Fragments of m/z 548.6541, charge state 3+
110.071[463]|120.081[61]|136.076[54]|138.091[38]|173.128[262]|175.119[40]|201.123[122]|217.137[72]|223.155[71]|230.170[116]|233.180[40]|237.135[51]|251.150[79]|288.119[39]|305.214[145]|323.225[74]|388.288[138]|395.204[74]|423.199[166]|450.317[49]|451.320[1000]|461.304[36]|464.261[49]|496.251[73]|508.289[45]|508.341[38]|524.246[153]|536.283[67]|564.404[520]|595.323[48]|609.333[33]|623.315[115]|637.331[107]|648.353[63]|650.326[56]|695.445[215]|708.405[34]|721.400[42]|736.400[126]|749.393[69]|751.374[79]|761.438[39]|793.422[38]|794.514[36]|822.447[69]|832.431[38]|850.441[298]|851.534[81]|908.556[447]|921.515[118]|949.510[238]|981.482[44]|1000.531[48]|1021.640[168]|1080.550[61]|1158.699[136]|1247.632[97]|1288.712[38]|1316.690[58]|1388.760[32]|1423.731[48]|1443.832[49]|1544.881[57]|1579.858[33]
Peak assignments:
451.320: y1+ +K[TMTpro]
564.404: y2+ +L
695.445: y3+ +M
794.514: y4+ +V
851.534: y5+ +G
908.556: y6+ +G
1021.640: y7+ +I
1158.699: y8+ +H
1443.832: y11+ +GEV
1544.881: y12+ +T
201.123: b2+ +VT
623.315: b6+
736.400: b7+ +I
793.422: b8+ +G
850.441: b9+ +G
949.510: b10+ +V
1080.550: b11+ +M
832.431: b9-H2O+
173.128: a2+
595.323: a6+
708.405: a7+
822.447: a9+
921.515: a10+
223.155: int HI-CO
237.135: int VH
251.150: int HI
288.119: int TGE
423.199: int GEVH
110.071: H immonium
305.214: cleaved tag
Plausible peptides:
#1 VTGEVHIGGVMLK[TMTpro] (firm)
Calculated mass: 1642.9401 Da; Explained intensity: 72%; Backbone bonds with an ion: 10 of 12; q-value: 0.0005; Neutral mass: 1642.940 Da; Stretches of unproven order: G3-V5

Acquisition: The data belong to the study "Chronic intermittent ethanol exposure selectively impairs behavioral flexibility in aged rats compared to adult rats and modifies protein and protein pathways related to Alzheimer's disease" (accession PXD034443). Sample origin: Rattus norvegicus. Proteins were proteolysed with trypsin. MS/MS acquired on Q Exactive HF.